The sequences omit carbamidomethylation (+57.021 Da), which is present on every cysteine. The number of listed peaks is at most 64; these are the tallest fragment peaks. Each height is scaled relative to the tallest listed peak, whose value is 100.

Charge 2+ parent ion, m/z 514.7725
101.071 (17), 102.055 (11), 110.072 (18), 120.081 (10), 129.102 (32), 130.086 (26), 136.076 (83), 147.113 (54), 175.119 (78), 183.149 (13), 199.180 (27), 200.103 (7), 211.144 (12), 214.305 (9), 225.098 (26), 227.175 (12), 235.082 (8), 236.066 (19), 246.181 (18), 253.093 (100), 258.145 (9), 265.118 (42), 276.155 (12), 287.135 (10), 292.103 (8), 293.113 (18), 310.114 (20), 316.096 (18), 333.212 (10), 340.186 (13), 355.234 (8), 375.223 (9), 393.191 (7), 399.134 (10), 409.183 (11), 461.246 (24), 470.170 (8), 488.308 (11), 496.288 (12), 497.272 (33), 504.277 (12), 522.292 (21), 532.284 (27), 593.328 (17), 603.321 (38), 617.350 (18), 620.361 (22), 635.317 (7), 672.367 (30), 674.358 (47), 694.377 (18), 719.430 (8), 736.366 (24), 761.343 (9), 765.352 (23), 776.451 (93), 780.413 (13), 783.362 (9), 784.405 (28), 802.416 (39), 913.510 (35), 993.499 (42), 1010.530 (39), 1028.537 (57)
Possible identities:
  DHGVSSLSVK (very high, 99%)
PTMs: none | Explained intensity: 37% | Protein: TIP41-like protein (TIPRL, O75663) | Location: 162-171 | Protein's organism: Homo sapiens | Order taken from the database: S5-L7
Interpreted peaks:
110.072,H immonium
129.102,y1-H2O
130.086,y1-NH3
147.113,y1
225.098,a2
235.082,b2-H2O
246.181,y2
253.093,b2
292.103,b3-H2O
310.114,b3
333.212,y3
409.183,b4
620.361,y6
719.430,y7
765.352,b8-H2O
776.451,y8
783.362,b8
913.510,y9
1028.537,parent

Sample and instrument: The material is from Homo sapiens. Conditions of this sample: strain: U2OS; material: cell lysate pull-down (bound fraction); extract: nanotrap immunoprecipitation. Digestion: trypsin. Analysis was carried out on Q Exactive HF. Note that fragments of known charge are reported as if singly charged.